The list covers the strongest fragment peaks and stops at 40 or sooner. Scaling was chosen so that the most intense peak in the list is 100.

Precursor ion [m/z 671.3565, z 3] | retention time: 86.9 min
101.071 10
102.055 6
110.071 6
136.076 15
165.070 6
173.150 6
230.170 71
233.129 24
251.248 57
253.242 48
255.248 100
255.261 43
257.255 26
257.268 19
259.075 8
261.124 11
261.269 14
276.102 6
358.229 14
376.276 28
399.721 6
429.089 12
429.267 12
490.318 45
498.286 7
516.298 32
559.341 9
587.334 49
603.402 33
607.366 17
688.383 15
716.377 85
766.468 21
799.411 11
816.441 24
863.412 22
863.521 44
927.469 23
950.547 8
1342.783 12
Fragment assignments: 376.276 y1; 490.318 y2; 603.402 y3; 766.468 y4; 863.521 y5; 950.547 y6; 358.229 b1; 429.267 b2; 516.298 b3; 587.334 b4; 716.377 b5; 863.412 b6; 498.286 b3-18; 799.411 b6-64; 927.469 b7-64; 559.341 a4; 688.383 a5; 233.129 internal PY-28; 261.124 internal PY; 276.102 internal M(+15.99)Q; 101.071 Q immonium; 102.055 E immonium; 136.076 Y immonium; 230.170 whole tag
Peptide: (+229.16)-QASAEM(+15.99)QASPYLNK(+229.16)
Conf.: 0.99
Other possibilities: none close
PTMs: a TMT 6/10/11-plex tag on the N-terminus, oxidation on M6 and a TMT 6/10/11-plex tag on K14
Calculated monoisotopic mass: 2011.0450 Da
Mass error: +1.3 ppm
Neutral mass: 2011.048 Da
Stretches of unproven order: Q7-A8

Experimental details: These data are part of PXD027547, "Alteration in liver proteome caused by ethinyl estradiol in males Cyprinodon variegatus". Organism: Cyprinodon variegatus. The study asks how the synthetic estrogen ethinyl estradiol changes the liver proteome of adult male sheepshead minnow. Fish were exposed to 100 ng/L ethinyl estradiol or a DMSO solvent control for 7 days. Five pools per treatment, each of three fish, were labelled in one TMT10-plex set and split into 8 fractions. The sample: run type: fraction series; material: liver; sex: male; TMT mix: 5 ethinyl estradiol 100 ng/L pools and 5 solvent control (DMSO) pools; time: 7 days exposure. The proteins had been digested by trypsin. Tandem mass spectra were obtained on LTQ Orbitrap Elite.